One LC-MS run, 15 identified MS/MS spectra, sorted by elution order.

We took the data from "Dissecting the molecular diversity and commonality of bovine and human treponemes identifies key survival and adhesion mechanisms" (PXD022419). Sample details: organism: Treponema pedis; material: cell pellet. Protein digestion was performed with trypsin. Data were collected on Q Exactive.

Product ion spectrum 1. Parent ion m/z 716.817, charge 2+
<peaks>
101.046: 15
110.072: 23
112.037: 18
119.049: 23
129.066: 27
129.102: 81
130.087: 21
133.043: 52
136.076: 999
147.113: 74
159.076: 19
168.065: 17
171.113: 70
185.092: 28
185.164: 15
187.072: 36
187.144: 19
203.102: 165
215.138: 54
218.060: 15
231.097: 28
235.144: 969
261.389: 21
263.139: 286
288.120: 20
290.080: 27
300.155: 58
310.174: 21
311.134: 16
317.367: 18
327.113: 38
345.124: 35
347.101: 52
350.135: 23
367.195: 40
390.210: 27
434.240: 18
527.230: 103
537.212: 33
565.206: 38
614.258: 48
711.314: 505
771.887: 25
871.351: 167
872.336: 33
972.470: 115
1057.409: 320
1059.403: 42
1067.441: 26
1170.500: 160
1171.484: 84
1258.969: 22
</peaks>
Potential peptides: {"YVLGEC[Carbamidomethyl]PSC[Carbamidomethyl]GYK": "firm, 99%"}
Elemental formula: C62H93N15O20S2
Protein match: Methionine--tRNA ligase (metG, S5ZL14)
Ions assigned:
- 136.076: imm. Y
- 235.144: a2
- 711.314: y6
- 1057.409: y9
- 263.139: b2
- 871.351: y7
- 1170.500: y10
- 527.230: y4
- 129.102: y1-H2O
- 147.113: y1
- 171.113: int LG
- 300.155: int LGE
- 347.101: int GEC[Carbamidomethyl]
- 133.043: imm. C(cam)
- 614.258: y5
- 367.195: y3
- 565.206: int PSC[Carbamidomethyl]GY
- 327.113: int C[Carbamidomethyl]PS-H2O
- 187.072: int GE
- 345.124: int C[Carbamidomethyl]PS
- 185.092: int PS
- 290.080: int EC[Carbamidomethyl]
- 310.174: y2
- 130.087: y1-NH3
- 159.076: int GE-CO
- 218.060: int C[Carbamidomethyl]G

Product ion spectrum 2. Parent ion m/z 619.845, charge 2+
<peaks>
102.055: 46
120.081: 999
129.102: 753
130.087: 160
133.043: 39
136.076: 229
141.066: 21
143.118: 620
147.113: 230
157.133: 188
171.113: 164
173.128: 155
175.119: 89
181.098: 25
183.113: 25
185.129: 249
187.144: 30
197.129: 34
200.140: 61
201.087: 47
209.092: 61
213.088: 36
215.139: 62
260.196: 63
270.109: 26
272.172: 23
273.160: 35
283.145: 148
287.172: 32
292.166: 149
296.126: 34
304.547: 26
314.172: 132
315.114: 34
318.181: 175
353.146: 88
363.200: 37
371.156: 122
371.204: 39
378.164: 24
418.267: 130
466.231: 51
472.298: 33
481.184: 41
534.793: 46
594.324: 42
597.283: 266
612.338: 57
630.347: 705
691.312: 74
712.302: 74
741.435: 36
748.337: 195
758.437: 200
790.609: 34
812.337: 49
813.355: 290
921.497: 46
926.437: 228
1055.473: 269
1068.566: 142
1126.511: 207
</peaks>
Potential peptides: {"GIFYKPDGTLK": "firm, 99%"}
Elemental formula: C59H91N13O16
Protein match: DAACS family dicarboxylate/amino acid:sodium(Na+) or proton (H+) symporter (gltP, S6A8F7)
Ions assigned:
- 120.081: imm. F
- 129.102: y1-H2O
- 630.347: y6
- 143.118: a2
- 147.113: y1
- 136.076: imm. Y
- 758.437: y7
- 318.181: b3
- 171.113: b2
- 130.087: y1-NH3
- 292.166: int YK
- 1068.566: y9
- 418.267: y4
- 371.156: int PDGT
- 260.196: y2
- 215.139: int TL
- 612.338: y6-H2O
- 921.497: y8
- 534.793: y9^2
- 371.204: y7-NH3^2
- 213.088: int PD
- 197.129: int TL-H2O
- 187.144: int TL-CO
- 270.109: int PDG
Probably mixed in: IAELTDVC[Carbamidomethyl]YR (2+, m/z 620.31): y1 175.119, b2 185.129, b3 314.172, y4 597.283, y6 813.355, y7 926.437

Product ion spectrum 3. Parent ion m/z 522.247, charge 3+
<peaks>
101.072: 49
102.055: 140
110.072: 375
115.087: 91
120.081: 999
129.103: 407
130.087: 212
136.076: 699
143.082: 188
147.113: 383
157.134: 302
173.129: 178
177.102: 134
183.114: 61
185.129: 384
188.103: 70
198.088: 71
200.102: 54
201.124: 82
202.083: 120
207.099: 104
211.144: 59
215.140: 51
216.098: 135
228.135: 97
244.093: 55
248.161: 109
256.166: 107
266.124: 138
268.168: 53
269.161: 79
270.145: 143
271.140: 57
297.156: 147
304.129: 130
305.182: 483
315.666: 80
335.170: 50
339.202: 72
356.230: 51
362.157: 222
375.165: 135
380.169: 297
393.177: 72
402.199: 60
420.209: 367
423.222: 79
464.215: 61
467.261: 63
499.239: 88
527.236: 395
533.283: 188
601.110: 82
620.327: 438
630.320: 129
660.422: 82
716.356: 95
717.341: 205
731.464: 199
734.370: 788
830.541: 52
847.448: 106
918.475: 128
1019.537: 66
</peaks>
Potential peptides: {"HQNFLNEMQFEK": "good, 90%"}
Elemental formula: C69H101N19O21S
Protein match: Aminopeptidase (TPE_0456, S5ZK53)
Ions assigned:
- 120.081: imm. F
- 129.103: y1-H2O
- 527.236: b4
- 147.113: y1
- 110.072: imm. H
- 380.169: b3
- 362.157: b3-H2O
- 130.087: y1-NH3
- 102.055: imm. E
- 266.124: b2
- 499.239: a4
- 423.222: y3
- 101.072: imm. Q
Probably mixed in: LAAAGYTAINSLDGTK (3+, m/z 522.61): b2 185.129, y2 248.161, b3 256.166, y3 305.182, y4 420.209, y6 620.327, y7 734.370, y8 847.448, y10 1019.537

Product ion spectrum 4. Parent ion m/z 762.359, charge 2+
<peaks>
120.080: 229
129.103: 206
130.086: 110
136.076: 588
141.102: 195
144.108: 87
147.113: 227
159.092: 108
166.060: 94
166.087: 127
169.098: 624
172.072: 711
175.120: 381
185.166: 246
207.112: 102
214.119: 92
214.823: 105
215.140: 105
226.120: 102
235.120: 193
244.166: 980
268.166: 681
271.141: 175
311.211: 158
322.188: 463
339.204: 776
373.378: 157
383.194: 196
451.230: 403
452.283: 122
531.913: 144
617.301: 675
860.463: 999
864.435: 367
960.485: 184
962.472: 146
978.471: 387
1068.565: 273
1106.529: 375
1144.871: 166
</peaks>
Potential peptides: {"GNVM[Oxidation]QNNWIEFR": "firm, 99%"}
Elemental formula: C66H98N20O20S
Protein match: Outer membrane protein assembly factor BamA (TPE_0344, S5ZS06)
Ions assigned:
- 172.072: b2
- 322.188: y2
- 451.230: y3
- 978.471: y7
- 175.120: y1
- 1106.529: y8
- 864.435: y6
- 120.080: imm. F
- 960.485: y7-H2O
- 271.141: b3
- 159.092: imm. W

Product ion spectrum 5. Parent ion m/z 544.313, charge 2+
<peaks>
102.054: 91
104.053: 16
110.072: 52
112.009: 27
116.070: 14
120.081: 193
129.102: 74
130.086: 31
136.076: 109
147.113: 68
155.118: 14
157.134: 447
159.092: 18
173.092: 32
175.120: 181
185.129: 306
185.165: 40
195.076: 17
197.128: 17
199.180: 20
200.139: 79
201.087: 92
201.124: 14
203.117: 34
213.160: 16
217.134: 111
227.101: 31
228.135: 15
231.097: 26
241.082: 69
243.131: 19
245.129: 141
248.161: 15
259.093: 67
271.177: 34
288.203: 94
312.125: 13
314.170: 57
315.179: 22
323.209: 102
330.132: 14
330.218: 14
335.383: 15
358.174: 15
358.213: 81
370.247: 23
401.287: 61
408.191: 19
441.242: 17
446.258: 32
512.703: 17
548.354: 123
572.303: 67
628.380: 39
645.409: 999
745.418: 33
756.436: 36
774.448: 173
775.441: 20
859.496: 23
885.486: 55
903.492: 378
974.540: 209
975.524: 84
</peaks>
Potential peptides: {"LAEEPFIIR": "firm, 99%"}
Elemental formula: C51H82N12O14
Protein match: LysR family transcriptional regulator (TPE_1556, S6A434)
Ions assigned:
- 645.409: y5
- 157.134: a2
- 903.492: y7
- 185.129: b2
- 974.540: y8
- 120.081: imm. F
- 175.120: y1
- 774.448: y6
- 245.129: int PF
- 548.354: y4
- 217.134: int PF-CO
- 323.209: y5^2
- 288.203: y2
- 201.087: int AE
- 102.054: imm. E
- 358.213: int PFI
- 241.082: int EE-H2O
- 259.093: int EE
- 401.287: y3
- 314.170: b3
- 885.486: y7-H2O
- 628.380: y5-NH3
- 756.436: y6-H2O
- 271.177: y2-NH3
- 173.092: int AE-CO
- 227.101: int EP
- 231.097: int EE-CO
- 330.132: int AEE

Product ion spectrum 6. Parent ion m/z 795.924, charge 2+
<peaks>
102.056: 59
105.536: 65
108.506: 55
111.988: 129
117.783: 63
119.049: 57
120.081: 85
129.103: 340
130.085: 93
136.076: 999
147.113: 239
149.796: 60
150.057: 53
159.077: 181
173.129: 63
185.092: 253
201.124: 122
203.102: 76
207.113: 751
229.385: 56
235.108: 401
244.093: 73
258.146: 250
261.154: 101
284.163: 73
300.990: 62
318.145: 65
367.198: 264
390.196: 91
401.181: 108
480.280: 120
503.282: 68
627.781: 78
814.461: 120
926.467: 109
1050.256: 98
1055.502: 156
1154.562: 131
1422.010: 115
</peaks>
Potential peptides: {"SAVLDQYPTIINEK": "good, 90%"}
Elemental formula: C71H115N17O24
Protein match: HD domain-containing protein (TPE_1830, S6A8R8)
Ions assigned:
- 136.076: imm. Y
- 129.103: y1-H2O
- 258.146: b3
- 147.113: y1
- 159.077: b2
- 814.461: y7
- 130.085: y1-NH3
- 390.196: y3
- 503.282: y4
- 102.056: imm. E

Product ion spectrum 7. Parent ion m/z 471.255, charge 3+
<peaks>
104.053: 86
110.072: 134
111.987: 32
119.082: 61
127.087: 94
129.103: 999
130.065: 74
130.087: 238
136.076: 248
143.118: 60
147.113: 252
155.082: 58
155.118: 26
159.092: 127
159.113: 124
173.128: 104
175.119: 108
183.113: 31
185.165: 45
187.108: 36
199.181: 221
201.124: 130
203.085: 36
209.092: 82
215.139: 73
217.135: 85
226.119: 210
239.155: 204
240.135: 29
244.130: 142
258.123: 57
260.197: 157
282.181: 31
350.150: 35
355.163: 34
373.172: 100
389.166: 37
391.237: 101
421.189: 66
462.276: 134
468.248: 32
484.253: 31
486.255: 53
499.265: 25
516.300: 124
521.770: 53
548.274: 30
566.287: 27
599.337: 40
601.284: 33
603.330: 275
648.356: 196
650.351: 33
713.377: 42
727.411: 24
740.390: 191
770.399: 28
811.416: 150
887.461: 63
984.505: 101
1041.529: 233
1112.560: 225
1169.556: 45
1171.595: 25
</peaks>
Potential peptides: {"LSVAGPFHSPLMR": "firm, 99%"}
Elemental formula: C64H102N18O16S
Protein match: Malonyl CoA-acyl carrier protein transacylase (TPE_2031, S5ZW09)
Ions assigned:
- 603.330: y5
- 1041.529: y9
- 1112.560: y10
- 226.119: int AGP
- 740.390: y6
- 110.072: imm. H
- 201.124: b2
- 516.300: y4
- 175.119: y1
- 173.128: a2
- 984.505: y8
- 104.053: imm. M
- 887.461: y7
- 183.113: b2-H2O
- 484.253: y8-NH3^2
- 282.181: b3-H2O
- 548.274: y10-NH3^2
- 499.265: y4-NH3

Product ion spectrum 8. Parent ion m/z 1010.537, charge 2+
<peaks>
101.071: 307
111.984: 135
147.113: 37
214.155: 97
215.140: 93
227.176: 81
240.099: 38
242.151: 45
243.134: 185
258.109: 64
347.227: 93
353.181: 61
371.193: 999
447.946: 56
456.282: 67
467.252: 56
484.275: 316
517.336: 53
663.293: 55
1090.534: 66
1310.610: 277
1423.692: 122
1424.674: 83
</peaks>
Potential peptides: {"IEQIILGYDTENNAVTVK": "firm, 99%"}
Elemental formula: C89H146N22O31
Protein match: Formate--tetrahydrofolate ligase (fhs, S6A2T9)
Ions assigned:
- 371.193: b3
- 484.275: b4
- 101.071: imm. Q
- 1310.610: y12
- 243.134: b2
- 1423.692: y13
- 214.155: int QI-CO
- 347.227: y3
- 215.140: a2
- 227.176: int II
- 456.282: a4
- 1090.534: y10
- 258.109: int EQ
- 353.181: b3-H2O
- 467.252: b4-NH3
- 517.336: y5
- 242.151: int QI
- 240.099: int EQ-H2O
- 147.113: y1

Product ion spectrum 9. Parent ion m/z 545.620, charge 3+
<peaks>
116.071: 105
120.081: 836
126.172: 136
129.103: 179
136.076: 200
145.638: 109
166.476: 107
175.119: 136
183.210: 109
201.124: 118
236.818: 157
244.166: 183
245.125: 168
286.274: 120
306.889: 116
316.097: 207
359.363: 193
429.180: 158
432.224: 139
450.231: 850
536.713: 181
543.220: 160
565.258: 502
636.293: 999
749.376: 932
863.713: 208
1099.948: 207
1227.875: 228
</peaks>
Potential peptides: {"QM[Oxidation]GLDVLLLADSTSR": "good, 90%"}
Elemental formula: C68H119N19O25S
Ions assigned:
- 636.293: y6
- 749.376: y7
- 450.231: y4
- 565.258: y5
- 316.097: b3-NH3
- 245.125: y2-NH3
- 543.220: b5-H2O
- 429.180: b4-NH3
- 432.224: y4-H2O
- 175.119: y1

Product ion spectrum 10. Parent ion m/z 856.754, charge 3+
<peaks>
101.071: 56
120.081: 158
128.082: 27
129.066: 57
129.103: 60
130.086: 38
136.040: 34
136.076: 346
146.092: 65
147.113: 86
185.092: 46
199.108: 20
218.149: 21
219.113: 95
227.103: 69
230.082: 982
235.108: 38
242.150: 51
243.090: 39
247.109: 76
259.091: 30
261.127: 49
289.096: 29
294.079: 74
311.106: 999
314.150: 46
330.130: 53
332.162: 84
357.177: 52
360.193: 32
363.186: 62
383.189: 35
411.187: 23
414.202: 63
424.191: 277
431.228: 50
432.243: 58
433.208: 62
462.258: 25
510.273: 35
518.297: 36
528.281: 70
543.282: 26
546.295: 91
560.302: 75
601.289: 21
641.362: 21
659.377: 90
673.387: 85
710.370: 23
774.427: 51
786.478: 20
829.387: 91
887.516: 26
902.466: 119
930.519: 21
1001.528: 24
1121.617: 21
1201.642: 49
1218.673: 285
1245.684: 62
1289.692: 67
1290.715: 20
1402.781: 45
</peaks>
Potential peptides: {"EEAVLAFQSGFNC[Carbamidomethyl]NAGVIQAVTDK": "good, 90%"}
Elemental formula: C111H174N30O38S
Ions assigned:
- 120.081: imm. F
- 147.113: y1
- 363.186: y3
- 129.103: y1-H2O
- 101.071: imm. Q
- 330.130: b3
- 774.427: y7
- 130.086: y1-NH3
- 259.091: b2
- 462.258: y4
- 411.187: b4-H2O
- 930.519: y9

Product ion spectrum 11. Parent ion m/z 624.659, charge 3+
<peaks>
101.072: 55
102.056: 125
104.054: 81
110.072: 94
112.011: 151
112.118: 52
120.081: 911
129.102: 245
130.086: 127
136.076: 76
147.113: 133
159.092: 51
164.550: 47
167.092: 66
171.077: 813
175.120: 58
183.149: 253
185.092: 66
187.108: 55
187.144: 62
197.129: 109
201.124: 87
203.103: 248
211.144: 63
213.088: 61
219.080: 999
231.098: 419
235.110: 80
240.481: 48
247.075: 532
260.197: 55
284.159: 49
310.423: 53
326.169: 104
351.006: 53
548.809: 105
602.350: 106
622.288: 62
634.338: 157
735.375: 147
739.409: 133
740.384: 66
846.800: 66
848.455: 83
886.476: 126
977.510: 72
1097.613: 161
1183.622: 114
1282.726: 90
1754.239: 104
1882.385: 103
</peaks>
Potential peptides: {"DMLTEVSPIFHIDNIK": "firm, 99%"}
Elemental formula: C84H134N20O26S
Protein match: Peptidase S9 prolyl oligopeptidase active sitedomain-containing protein (TPE_2272, S6A4T1)
Ions assigned:
- 219.080: a2
- 120.081: imm. F
- 247.075: b2
- 231.098: int TE
- 183.149: int PI-CO
- 203.103: int TE-CO
- 129.102: y1-H2O
- 147.113: y1
- 739.409: y6
- 130.086: y1-NH3
- 886.476: y7
- 102.056: imm. E
- 602.350: y5
- 548.809: y9^2
- 110.072: imm. H
- 1282.726: y11
- 104.054: imm. M
- 185.092: int SP
- 211.144: int PI
- 213.088: int TE-H2O
- 260.197: y2
- 187.108: int VS
- 284.159: int VSP

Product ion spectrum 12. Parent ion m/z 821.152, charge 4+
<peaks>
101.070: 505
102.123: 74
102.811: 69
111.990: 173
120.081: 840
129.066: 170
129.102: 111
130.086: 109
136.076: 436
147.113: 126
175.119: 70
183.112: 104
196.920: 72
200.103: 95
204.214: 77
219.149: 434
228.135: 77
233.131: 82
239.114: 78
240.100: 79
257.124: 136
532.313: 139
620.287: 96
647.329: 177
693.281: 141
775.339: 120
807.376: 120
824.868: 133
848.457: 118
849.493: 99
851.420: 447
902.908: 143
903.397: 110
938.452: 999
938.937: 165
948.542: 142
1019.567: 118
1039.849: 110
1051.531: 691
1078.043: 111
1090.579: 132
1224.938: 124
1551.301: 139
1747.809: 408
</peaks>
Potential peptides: {"VFDDSDM[Oxidation]HKPLEFVAGAQQVISGFDSQAVK": "good, 90%"}
Elemental formula: C145H221N37O48S
Protein match: peptidylprolyl isomerase (TPE_2774, S6A5C3)
Ions assigned:
- 938.452: y9
- 120.081: imm. F
- 1051.531: y10
- 101.070: imm. Q
- 851.420: y8
- 219.149: a2
- 1747.809: b15
- 647.329: y6
- 129.066: int AG
- 902.908: b16^2
- 532.313: y5
- 257.124: int QQ
- 147.113: y1
- 129.102: y1-H2O
- 130.086: y1-NH3
- 200.103: int AQ
- 228.135: int QV

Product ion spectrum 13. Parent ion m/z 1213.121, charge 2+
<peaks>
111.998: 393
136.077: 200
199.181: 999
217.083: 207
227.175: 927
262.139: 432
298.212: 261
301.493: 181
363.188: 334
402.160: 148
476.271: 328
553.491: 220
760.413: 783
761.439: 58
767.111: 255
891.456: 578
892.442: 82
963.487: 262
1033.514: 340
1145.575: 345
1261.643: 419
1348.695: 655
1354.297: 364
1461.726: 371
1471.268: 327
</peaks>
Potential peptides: {"LIASENYSSLSVQAAMGNLLTDK": "good, 90%"}
Elemental formula: C104H173N27O37S
Protein match: Serine hydroxymethyltransferase (glyA, S6A353)
Ions assigned:
- 199.181: a2
- 227.175: b2
- 760.413: y7
- 891.456: y8
- 262.139: y2
- 363.188: y3
- 476.271: y4
- 298.212: b3
- 217.083: int SE
- 136.077: imm. Y
- 402.160: int ASEN

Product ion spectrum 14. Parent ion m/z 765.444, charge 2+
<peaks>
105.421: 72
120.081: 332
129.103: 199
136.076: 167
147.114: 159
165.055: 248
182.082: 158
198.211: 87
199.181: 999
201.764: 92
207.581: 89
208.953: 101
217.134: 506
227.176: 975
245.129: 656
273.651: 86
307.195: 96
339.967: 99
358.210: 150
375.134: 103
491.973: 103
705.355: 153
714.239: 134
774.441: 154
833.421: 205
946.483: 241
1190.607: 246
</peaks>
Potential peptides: {"LLLPFIQANEMLK": "good, 90%"}
Elemental formula: C72H120N16O18S
Protein match: ABC transporter (TPE_1805, S6A8R3)
Ions assigned:
- 199.181: a2
- 227.176: b2
- 245.129: int PF
- 217.134: int PF-CO
- 120.081: imm. F
- 1190.607: y10
- 833.421: y7
- 129.103: y1-H2O
- 147.114: y1
- 705.355: y6
- 358.210: int LPF
- 375.134: int NEM

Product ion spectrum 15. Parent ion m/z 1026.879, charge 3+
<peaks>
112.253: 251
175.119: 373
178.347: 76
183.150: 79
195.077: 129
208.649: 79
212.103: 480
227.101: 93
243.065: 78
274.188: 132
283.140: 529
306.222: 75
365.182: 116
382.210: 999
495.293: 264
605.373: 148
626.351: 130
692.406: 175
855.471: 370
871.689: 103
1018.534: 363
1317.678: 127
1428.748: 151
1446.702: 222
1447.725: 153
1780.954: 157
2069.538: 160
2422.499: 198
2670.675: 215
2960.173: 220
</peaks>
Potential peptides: {"NPAVIPILTNSGPSGTLEDALYYSFIAVR": "good, 90%"}
Elemental formula: C141H220N34O43
Protein match: Lipoprotein (TPE_1955, S6A8U3)
Ions assigned:
- 382.210: b4
- 283.140: b3
- 212.103: b2
- 175.119: y1
- 855.471: y7
- 1018.534: y8
- 495.293: b5
- 692.406: y6
- 605.373: y5
- 274.188: y2
- 626.351: int PILTNS
- 195.077: b2-NH3
- 1317.678: y11
- 365.182: b4-NH3